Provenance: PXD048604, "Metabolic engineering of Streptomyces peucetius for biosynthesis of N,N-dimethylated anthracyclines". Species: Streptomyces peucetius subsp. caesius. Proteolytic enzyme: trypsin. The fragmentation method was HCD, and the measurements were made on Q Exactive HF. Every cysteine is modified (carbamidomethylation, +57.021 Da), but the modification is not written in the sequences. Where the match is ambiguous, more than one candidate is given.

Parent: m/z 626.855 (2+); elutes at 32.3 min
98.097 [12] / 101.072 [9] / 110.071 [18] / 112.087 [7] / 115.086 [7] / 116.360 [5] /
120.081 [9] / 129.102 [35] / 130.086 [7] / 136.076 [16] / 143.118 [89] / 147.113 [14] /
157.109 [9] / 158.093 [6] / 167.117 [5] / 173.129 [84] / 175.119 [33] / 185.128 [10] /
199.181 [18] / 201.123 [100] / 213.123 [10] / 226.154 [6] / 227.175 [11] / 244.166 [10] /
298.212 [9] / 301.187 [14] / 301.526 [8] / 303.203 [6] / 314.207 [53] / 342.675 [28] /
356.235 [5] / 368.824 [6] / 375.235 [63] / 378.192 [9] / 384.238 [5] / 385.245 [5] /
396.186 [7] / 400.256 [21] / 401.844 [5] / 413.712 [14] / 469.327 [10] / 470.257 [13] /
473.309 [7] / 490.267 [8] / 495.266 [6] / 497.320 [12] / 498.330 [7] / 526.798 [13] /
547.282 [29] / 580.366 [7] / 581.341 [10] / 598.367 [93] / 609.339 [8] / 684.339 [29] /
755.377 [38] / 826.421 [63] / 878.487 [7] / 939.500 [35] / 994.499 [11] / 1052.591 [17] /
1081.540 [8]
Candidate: TVLIAAHGN[+0.9840]SLR
Confidence: 0.99
Modified residues: deamidation on N9 | Calculated monoisotopic mass: 1251.6935 Da | Explained intensity: 60% | Cleavages seen: 9 of 11 | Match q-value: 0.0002 | Protein: 2,3-bisphosphoglycerate-dependent phosphoglycerate mutase (gpmA, A0ABY6I7I8) | Location: 180-191 | Taxon: Streptomyces peucetius | Precursor neutral mass: 1251.695 Da | Residues the ladder does not order: T1-V2, S10-L11
Annotated peaks:
| m/z | ion |
|---|---|
| 201.123 | b2 |
| 173.129 | a2 |
| 375.235 | y3 |
| 826.421 | y8 |
| 314.207 | b3 |
| 755.377 | y7 |
| 939.500 | y9 |
| 175.119 | y1 |
| 684.339 | y6 |
| 547.282 | y5 |
| 342.675 | y6(2+) |
| 199.181 | int LI-28 |
| 110.071 | imm H |
| 1052.591 | y10 |
| 413.712 | y8(2+) |
| 526.798 | y10(2+) |
| 470.257 | y9(2+) |
| 227.175 | int LI |
| 185.128 | int IA |
| 298.212 | int LIA |
| 157.109 | y1-18 |
| 378.192 | y7(2+) |
| 490.267 | y4 |
| 112.087 | imm R-17 |
| 498.330 | b5 |
| 878.487 | b9 |
| 158.093 | y1-17 |